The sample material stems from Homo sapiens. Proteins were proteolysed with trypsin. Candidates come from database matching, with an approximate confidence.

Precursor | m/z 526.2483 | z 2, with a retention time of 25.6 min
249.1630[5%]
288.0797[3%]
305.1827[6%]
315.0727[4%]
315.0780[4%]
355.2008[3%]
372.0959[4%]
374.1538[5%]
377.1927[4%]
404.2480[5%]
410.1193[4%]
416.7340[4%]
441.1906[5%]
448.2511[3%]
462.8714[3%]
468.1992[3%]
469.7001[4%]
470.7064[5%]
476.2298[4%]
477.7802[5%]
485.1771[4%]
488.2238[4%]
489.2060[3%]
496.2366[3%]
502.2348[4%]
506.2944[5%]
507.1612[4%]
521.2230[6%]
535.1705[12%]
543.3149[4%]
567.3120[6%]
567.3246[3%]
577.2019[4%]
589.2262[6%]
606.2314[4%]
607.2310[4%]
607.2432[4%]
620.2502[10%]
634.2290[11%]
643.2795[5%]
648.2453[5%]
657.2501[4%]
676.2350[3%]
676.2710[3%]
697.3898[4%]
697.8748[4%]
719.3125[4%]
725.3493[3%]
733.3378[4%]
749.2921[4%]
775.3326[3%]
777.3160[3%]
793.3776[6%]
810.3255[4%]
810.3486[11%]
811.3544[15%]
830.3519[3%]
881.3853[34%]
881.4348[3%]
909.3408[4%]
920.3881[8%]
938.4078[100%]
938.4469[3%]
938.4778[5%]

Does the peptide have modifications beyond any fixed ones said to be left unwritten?
Yes, it is modified: phosphorylation on Y4.

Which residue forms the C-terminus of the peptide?
It is lysine (K).

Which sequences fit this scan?
LGAY(+79.97)YVTGK
Probability correct: 0.99

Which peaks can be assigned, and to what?
305.1827 = y3+; 315.0727 = AY(+79.97) internal; 372.0959 = GAY(+79.97) internal; 404.2480 = y4+; 441.1906 = y7++; 469.7001 = y8++; 485.1771 = b4+; 567.3120 = y5+; 577.2019 = AY(+79.97)YV internal; 620.2502 = a5+; 648.2453 = b5+; 810.3486 = y6+; 830.3519 = b7-H2O+; 881.3853 = y7+; 920.3881 = y8-H2O+; 938.4078 = y8+

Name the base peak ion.
The ion y8+ gives the peak at m/z 938.4078; it corresponds to the last 8 residues (GAYYVTGK), charge 1+.